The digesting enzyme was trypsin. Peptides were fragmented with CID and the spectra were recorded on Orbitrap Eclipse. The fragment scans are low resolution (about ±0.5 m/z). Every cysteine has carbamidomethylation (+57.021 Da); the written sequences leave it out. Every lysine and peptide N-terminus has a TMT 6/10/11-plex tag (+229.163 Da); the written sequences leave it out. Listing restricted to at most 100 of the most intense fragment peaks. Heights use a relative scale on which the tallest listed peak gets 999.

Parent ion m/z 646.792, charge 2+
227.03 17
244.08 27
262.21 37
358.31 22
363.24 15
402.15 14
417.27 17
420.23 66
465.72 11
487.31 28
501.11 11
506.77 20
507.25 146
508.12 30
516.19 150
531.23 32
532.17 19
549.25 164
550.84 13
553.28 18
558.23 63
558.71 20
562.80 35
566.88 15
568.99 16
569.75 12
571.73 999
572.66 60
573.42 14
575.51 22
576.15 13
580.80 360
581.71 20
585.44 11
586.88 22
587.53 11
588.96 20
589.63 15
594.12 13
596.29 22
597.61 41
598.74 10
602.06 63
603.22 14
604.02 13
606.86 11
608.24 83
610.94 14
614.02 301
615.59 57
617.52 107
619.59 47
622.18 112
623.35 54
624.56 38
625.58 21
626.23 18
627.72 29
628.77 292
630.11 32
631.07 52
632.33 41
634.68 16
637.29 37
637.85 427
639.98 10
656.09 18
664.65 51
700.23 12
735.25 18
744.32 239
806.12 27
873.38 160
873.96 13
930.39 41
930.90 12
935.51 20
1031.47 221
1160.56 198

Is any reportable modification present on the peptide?
No, there is none to report.

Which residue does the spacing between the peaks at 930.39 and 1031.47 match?
It works out to 101.08, which fits threonine (T) (residue mass 101.05).

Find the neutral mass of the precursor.
1291.569 Da. Working: subtract the proton mass 1.00728 from the m/z, then multiply by 2.

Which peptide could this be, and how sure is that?
QEAGEEGTEN
Probability correct: 0.99

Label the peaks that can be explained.
244.08 is y2-H2O | 262.21 is y2 | 358.31 is b1 | 420.23 is y4 | 487.31 is b2 | 531.23 is y5-H2O | 549.25 is y5 | 558.23 is b3 | 637.85 is parent-H2O^2 | 744.32 is b5 | 873.38 is b6 | 930.39 is b7 | 1031.47 is b8 | 1160.56 is b9

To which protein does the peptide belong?
Isoform 2 of High mobility group nucleosome-binding domain-containing protein 3 (Hmgn3, Q9DCB1-2), residues 68 to 77.

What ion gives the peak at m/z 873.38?
The m/z 873.38 peak is b6, meaning the first 6 residues (QEAGEE), charge 1+.

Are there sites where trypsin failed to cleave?
No site was missed.

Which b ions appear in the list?
b1, b2, b3, b5, b6, b7, b8 and b9.